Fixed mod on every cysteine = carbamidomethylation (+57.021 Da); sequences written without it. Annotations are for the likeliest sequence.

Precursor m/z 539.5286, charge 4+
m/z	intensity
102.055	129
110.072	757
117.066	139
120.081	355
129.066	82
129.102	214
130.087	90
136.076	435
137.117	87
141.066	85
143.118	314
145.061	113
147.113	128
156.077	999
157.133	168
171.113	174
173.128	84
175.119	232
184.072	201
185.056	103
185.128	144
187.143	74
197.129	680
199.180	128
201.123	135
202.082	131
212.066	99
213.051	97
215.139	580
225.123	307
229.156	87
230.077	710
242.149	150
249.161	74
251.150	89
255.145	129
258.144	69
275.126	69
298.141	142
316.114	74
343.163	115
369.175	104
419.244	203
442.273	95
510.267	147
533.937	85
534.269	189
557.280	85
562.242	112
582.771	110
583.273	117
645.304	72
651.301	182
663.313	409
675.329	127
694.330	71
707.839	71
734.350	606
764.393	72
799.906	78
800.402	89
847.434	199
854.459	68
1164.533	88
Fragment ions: 156.08 (y1) | 255.15 (y2) | 562.24 (y4) | 675.33 (y5) | 343.16 (y8+++) | 1164.53 (y9) | 582.77 (y9++) | 651.30 (y10++) | 707.84 (y11++) | 764.39 (y12++) | 799.91 (y13++) | 847.43 (y14-H2O++) | 225.12 (b2-H2O) | 369.18 (b4-H2O) | 102.06 (a1) | 215.14 (a2) | 184.07 (internal GSG-H2O) | 202.08 (internal GSG) | 242.15 (internal GLA) | 258.14 (internal LGS) | 110.07 (imm(H)) | 120.08 (imm(F)) | 583.27 (y9++ isotope) | 800.40 (y13++ isotope)
Assignment: ELGSGLALIHHNTHLCFVH
Confidence: 0.99
Runners-up: none
Modified residues: only the fixed ones; Molecular formula: C96H147N29O26S; Mass error: +2.8 ppm; Matched intensity: 43%; Protein's organism: Homo sapiens; Order not fixed by the main ion series: E1-L6, N12-H14, C16-F17

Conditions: Species sampled: Homo sapiens. The fragmentation method was HCD.